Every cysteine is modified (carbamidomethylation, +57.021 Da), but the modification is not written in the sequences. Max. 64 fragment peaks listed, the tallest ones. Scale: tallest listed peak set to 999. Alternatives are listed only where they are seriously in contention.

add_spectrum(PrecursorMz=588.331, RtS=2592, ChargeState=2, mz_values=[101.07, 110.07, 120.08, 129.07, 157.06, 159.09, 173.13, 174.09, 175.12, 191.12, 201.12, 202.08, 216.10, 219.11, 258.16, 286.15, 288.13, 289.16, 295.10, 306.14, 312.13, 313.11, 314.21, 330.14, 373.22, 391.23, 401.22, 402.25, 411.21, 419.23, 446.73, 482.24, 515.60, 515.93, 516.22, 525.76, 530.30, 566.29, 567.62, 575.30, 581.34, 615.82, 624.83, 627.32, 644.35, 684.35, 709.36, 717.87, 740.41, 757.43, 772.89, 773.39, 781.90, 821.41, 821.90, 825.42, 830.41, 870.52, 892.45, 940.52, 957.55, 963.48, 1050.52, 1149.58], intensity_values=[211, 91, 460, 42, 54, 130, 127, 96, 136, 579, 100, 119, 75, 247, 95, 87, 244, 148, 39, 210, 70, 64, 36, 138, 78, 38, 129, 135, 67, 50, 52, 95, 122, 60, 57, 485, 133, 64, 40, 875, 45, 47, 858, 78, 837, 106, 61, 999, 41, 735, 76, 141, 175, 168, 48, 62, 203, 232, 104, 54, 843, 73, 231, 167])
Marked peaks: 175.12 -> y1 +R | 289.16 -> y2 +N | 402.25 -> y3 +L | 530.30 -> y4 +Q | 644.35 -> y5 +N | 757.43 -> y6 +L | 870.52 -> y7 +L | 957.55 -> y8 +S | 219.11 -> b2 +AF | 306.14 -> b3 +S | 419.23 -> b4 +L | 627.32 -> y5-NH3 | 740.41 -> y6-NH3 | 940.52 -> y8-NH3 | 288.13 -> b3-H2O | 401.22 -> b4-H2O | 191.12 -> a2 | 391.23 -> a4 | 173.13 -> SL-CO internal | 201.12 -> SL internal | 314.21 -> SLL internal | 101.07 -> imm Q | 120.08 -> imm F
Peptide candidates:
1. AFSLLNQLNR - very high
Elemental formula: C52H86N16O15; Explained intensity: 47%; Bond coverage: 8 of 9; Precursor neutral mass: 1174.647 Da; Order not fixed by the main ion series: A1-F2

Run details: Sample species: Homo sapiens. Sample details: strain: U2OS; material: cells; method: Q Exactive HF; fraction: F6. Proteolytic enzyme: trypsin. The fragmentation method was HCD.